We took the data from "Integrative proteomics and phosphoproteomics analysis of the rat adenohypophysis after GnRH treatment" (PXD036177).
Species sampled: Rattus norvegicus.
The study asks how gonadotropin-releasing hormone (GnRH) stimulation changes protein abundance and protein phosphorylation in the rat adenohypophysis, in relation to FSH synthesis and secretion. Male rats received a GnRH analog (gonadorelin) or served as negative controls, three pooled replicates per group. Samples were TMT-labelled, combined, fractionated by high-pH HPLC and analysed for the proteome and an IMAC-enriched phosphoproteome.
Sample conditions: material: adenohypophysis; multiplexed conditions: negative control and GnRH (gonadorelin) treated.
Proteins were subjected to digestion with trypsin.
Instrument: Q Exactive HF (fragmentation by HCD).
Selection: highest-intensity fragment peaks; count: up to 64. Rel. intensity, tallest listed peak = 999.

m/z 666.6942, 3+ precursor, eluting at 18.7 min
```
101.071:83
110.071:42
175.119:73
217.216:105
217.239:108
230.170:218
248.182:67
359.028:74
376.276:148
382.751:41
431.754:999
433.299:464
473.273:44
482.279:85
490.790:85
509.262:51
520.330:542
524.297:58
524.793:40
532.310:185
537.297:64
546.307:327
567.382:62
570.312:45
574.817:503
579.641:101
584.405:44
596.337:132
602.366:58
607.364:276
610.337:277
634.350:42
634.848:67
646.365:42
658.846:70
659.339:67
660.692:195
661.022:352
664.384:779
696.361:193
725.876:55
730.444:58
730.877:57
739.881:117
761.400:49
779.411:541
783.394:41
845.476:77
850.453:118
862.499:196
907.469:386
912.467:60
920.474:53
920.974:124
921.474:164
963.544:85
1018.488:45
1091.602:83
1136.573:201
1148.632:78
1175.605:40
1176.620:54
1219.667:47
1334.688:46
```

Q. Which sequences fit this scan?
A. (tmt)-RVVYDTQGADGSSGK(tmt)
ID confidence: very high, 99%
Could also be: none in contention

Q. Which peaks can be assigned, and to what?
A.
m/z 101.071: imm. Q
m/z 230.170: whole tag
m/z 376.276: y1
m/z 431.754: b5(2+)
m/z 433.299: y2
m/z 473.273: b6-H2O(2+)
m/z 482.279: b6(2+)
m/z 509.262: y9-H2O(2+)
m/z 520.330: y3
m/z 537.297: b7-H2O(2+)
m/z 546.307: b7(2+)
m/z 567.382: b3-NH3
m/z 574.817: b8(2+)
m/z 584.405: b3
m/z 607.364: y4
m/z 610.337: b9(2+)
m/z 658.846: b10-H2O(2+)
m/z 659.339: b10-NH3(2+)
m/z 660.692: precursor-H2O(3+)
m/z 661.022: precursor-NH3(3+)
m/z 664.384: y5
m/z 696.361: b11(2+)
m/z 730.444: b4-NH3
m/z 730.877: b12-H2O(2+)
m/z 739.881: b12(2+)
m/z 761.400: y6-H2O
m/z 779.411: y6
m/z 783.394: b13(2+)
m/z 845.476: b5-NH3
m/z 850.453: y7
m/z 862.499: b5
m/z 907.469: y8
m/z 963.544: b6
m/z 1091.602: b7
m/z 1136.573: y10
m/z 1148.632: b8
m/z 1219.667: b9
m/z 1334.688: b10

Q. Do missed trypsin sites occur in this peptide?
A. 1: after R1.

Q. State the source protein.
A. Ras-related protein Rab-27B (Rab27b, Q99P74), residues 50 to 64.

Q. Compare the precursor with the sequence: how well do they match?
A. Theoretical m/z 666.6934; mass error +1.2 ppm.